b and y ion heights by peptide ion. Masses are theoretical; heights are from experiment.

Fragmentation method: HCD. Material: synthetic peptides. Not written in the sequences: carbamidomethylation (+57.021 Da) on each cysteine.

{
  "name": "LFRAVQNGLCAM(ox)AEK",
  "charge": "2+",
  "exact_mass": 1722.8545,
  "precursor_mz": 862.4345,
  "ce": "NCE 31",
  "mz": [147.11, 276.16, 347.19, 417.26, 494.23, 500.29, 565.27, 580.31, 587.37, 615.82, 689.34, 715.42, 725.30, 829.47, 886.49, 999.57, 1159.60, 1230.64, 1377.68, 1448.71, 1577.76],
  "intensity": [83, 50, 83, 33, 33, 17, 33, 33, 50, 33, 33, 50, 33, 33, 33, 100, 50, 83, 33, 33, 33],
  "annotation": ["y_1", "y_2", "y_3", "b_3", "y_4", "b_9++", "y_5", "b_10++", "b_5", "b_11++", "b_12++", "b_6", "y_6", "b_7", "b_8", "b_9", "b_10", "b_11", "b_12", "b_13", "b_14"]
}

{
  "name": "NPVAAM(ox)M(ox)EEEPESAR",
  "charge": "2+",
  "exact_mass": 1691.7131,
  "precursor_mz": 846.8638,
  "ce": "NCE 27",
  "mz": [175.12, 212.10, 246.16, 311.17, 333.19, 382.21, 453.25, 462.23, 559.28, 600.28, 620.74, 656.26, 688.33, 691.78, 741.32, 747.32, 789.84, 817.37, 876.36, 946.41, 1005.40, 1093.45, 1134.44, 1240.48, 1311.52, 1360.54, 1382.56, 1447.57, 1481.62],
  "intensity": [10, 32, 7, 77, 19, 47, 21, 3, 100, 11, 11, 8, 26, 13, 19, 7, 72, 22, 8, 22, 9, 28, 26, 38, 61, 3, 88, 1, 9],
  "annotation": ["y_1", "b_2", "y_2", "b_3", "y_3", "b_4", "b_5", "y_4", "y_5", "b_6", "y_10++", "y_11++", "y_6", "y_12++", "y_13++", "b_7", "y_14++", "y_7", "b_8", "y_8", "b_9", "y_9", "b_10", "y_10", "y_11", "b_12", "y_12", "b_13", "y_13"]
}

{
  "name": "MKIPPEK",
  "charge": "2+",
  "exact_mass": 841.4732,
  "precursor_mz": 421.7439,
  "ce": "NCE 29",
  "mz": [147.11, 260.14, 356.22, 373.23, 470.26, 583.34, 696.37, 711.44],
  "intensity": [25, 22, 5, 27, 100, 33, 4, 9],
  "annotation": ["y_1", "b_2", "y_6++", "b_3", "y_4", "y_5", "b_6", "y_6"]
}

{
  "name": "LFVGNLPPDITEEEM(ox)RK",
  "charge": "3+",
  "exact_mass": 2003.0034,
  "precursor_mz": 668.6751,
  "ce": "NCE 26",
  "mz": [261.16, 360.23, 531.29, 632.30, 644.38, 680.82, 737.37, 794.39, 822.90, 872.43, 938.42, 945.97, 1051.51, 1263.59, 1360.64],
  "intensity": [31, 4, 2, 4, 3, 100, 10, 8, 45, 39, 2, 3, 2, 4, 7],
  "annotation": ["b_2", "b_3", "b_5", "y_10++", "b_6", "y_11++", "y_12++", "y_13++", "y_14++", "y_15++", "y_7", "y_16++", "y_8", "y_10", "y_11"]
}

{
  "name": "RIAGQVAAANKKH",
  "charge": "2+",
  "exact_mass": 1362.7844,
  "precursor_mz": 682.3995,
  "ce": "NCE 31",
  "mz": [156.08, 284.17, 341.23, 348.71, 384.23, 398.25, 412.27, 419.75, 526.31, 540.82, 604.86, 625.38, 696.42, 767.45, 838.49, 952.53, 1080.63, 1208.72],
  "intensity": [82, 22, 1, 5, 5, 1, 5, 1, 6, 3, 100, 7, 11, 16, 18, 25, 39, 45],
  "annotation": ["y_1", "y_2", "b_3", "b_7++", "b_8++", "b_4", "y_3", "y_8++", "y_4", "b_11++", "b_12++", "b_6", "b_7", "b_8", "y_8", "b_10", "b_11", "b_12"]
}

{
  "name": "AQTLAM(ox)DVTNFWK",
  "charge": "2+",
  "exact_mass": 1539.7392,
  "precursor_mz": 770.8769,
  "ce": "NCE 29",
  "mz": [147.11, 200.10, 301.15, 333.19, 414.23, 480.26, 485.27, 528.74, 564.26, 594.30, 620.81, 632.31, 671.33, 695.35, 747.33, 794.42, 846.40, 909.45, 947.45, 1056.48, 1127.52, 1208.56, 1240.60, 1341.65],
  "intensity": [17, 100, 69, 38, 10, 19, 6, 6, 15, 22, 6, 4, 11, 47, 3, 22, 3, 46, 1, 55, 98, 3, 37, 53],
  "annotation": ["y_1", "b_2", "b_3", "y_2", "b_4", "y_3", "b_5", "y_8++", "y_9++", "y_4", "y_10++", "b_6", "y_11++", "y_5", "b_7", "y_6", "b_8", "y_7", "b_9", "y_8", "y_9", "b_11", "y_10", "y_11"]
}

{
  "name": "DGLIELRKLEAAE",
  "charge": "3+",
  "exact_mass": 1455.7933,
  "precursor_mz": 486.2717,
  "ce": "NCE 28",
  "mz": [148.06, 173.06, 219.10, 286.14, 290.13, 399.22, 465.27, 529.80, 586.34, 642.88, 655.38, 671.39],
  "intensity": [24, 8, 5, 13, 1, 1, 9, 23, 100, 26, 1, 14],
  "annotation": ["y_1", "b_2", "y_2", "b_3", "y_3", "b_4", "y_8++", "y_9++", "y_10++", "y_11++", "b_12++", "y_12++"]
}

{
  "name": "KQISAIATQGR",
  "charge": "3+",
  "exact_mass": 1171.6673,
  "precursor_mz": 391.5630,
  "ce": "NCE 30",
  "mz": [175.12, 231.13, 232.14, 257.16, 360.20, 370.24, 457.28, 461.25, 528.31, 532.28, 641.40, 645.37, 712.44],
  "intensity": [16, 5, 20, 5, 36, 7, 5, 75, 92, 100, 25, 4, 5],
  "annotation": ["y_1", "y_4++", "y_2", "b_2", "y_3", "b_3", "b_4", "y_4", "b_5", "y_5", "b_6", "y_6", "b_7"]
}

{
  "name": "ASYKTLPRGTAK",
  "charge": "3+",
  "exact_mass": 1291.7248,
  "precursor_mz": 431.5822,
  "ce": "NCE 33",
  "mz": [147.11, 159.08, 218.15, 315.19, 371.73, 376.22, 422.26, 459.26, 486.30, 532.32, 538.30, 567.84, 573.82, 611.35, 629.37, 742.46, 843.50, 917.52, 971.60],
  "intensity": [24, 14, 3, 14, 11, 4, 48, 3, 56, 3, 12, 15, 9, 23, 75, 31, 100, 3, 11],
  "annotation": ["y_1", "b_2", "y_2", "y_6++", "y_7++", "y_4", "y_8++", "b_8++", "y_9++", "y_5", "b_10++", "y_10++", "b_11++", "y_11++", "y_6", "y_7", "y_8", "b_8", "y_9"]
}

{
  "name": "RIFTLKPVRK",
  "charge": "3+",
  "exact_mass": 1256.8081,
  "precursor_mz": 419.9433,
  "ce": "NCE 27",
  "mz": [147.11, 250.17, 314.22, 380.25, 402.28, 417.26, 428.77, 499.34, 518.31, 556.36, 627.43, 631.39, 740.51, 759.49],
  "intensity": [1, 22, 5, 1, 3, 5, 2, 100, 19, 2, 8, 53, 1, 11],
  "annotation": ["y_1", "y_4++", "y_5++", "b_6++", "y_3", "b_3", "b_7++", "y_4", "b_4", "b_9++", "y_5", "b_5", "y_6", "b_6"]
}

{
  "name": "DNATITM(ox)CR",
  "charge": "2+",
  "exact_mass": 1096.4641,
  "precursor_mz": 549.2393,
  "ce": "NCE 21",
  "mz": [175.12, 230.08, 301.11, 335.15, 348.66, 399.19, 402.16, 434.70, 482.18, 515.25, 583.23, 616.29, 696.32, 797.36, 868.40],
  "intensity": [3, 49, 33, 11, 2, 3, 24, 11, 16, 7, 100, 3, 66, 68, 28],
  "annotation": ["y_1", "b_2", "b_3", "y_2", "y_5++", "y_6++", "b_4", "y_7++", "y_3", "b_5", "y_4", "b_6", "y_5", "y_6", "y_7"]
}

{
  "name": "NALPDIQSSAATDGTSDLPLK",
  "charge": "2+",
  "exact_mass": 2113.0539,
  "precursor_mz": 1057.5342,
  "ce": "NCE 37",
  "mz": [147.11, 186.09, 260.20, 299.17, 357.25, 470.33, 511.25, 585.36, 624.34, 672.39, 773.44, 830.46, 945.49, 1046.54, 1117.57, 1188.61, 1275.64, 1362.67, 1490.73, 1815.90],
  "intensity": [21, 78, 12, 71, 100, 43, 7, 8, 2, 10, 5, 37, 13, 16, 16, 11, 11, 24, 5, 6],
  "annotation": ["y_1", "b_2", "y_2", "b_3", "y_3", "y_4", "b_5", "y_5", "b_6", "y_6", "y_7", "y_8", "y_9", "y_10", "y_11", "y_12", "y_13", "y_14", "y_15", "y_18"]
}

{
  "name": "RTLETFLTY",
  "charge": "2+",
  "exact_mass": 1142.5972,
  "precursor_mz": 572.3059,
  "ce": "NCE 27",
  "mz": [182.08, 283.13, 374.70, 396.21, 431.25, 481.77, 500.28, 601.33, 748.40, 861.48, 962.53],
  "intensity": [42, 64, 4, 3, 5, 30, 5, 15, 63, 100, 43],
  "annotation": ["y_1", "y_2", "b_6++", "y_3", "b_7++", "b_8++", "b_4", "b_5", "b_6", "b_7", "b_8"]
}